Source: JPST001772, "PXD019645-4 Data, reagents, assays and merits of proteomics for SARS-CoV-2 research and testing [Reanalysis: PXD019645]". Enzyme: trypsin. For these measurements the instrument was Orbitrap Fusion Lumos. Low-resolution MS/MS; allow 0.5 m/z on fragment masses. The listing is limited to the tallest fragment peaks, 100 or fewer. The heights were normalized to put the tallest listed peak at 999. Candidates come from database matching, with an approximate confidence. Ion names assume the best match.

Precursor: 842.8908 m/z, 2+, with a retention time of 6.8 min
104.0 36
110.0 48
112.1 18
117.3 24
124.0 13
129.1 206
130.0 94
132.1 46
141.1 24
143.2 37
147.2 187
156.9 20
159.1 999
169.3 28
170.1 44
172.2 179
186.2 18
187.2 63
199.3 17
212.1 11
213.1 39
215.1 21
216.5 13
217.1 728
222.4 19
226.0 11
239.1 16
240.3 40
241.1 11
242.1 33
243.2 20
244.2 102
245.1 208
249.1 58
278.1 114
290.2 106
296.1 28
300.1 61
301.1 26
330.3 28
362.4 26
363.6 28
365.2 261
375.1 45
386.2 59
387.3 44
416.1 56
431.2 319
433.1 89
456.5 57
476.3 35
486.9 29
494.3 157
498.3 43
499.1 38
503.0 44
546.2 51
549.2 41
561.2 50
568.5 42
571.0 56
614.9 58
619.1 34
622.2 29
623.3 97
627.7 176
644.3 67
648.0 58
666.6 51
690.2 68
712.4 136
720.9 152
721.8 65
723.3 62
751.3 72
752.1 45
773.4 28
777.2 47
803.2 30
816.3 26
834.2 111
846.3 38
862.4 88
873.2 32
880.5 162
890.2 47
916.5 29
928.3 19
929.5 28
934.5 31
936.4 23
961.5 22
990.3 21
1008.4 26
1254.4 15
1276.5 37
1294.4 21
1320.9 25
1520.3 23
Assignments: 159.1 W immonium, 217.1 a2, 431.2 b3, 365.2 y3, 245.1 b2, 129.1 y1-18, 147.2 y1, 627.7 y10(2+), 880.5 y7, 494.3 y4, 720.9 y11(2+), 278.1 y2, 834.2 precursor-18(2+), 623.3 y5, 862.4 y7-18, 751.3 y6, 752.1 y6 M+1, 476.3 y4-18, 934.5 b7, 916.5 b7-18, 1008.4 y8
Putative peptide: MLWMDKEKEESMK (very high, 99%)
Formula: C72H117N17O23S3 | Calculated mass: 1683.7670 Da | Explained intensity: 56% | Backbone bonds with an ion: 10 of 12 | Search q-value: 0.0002 | Observed mass: 1683.767 Da | Stretches of unproven order: M1-L2, M4-D5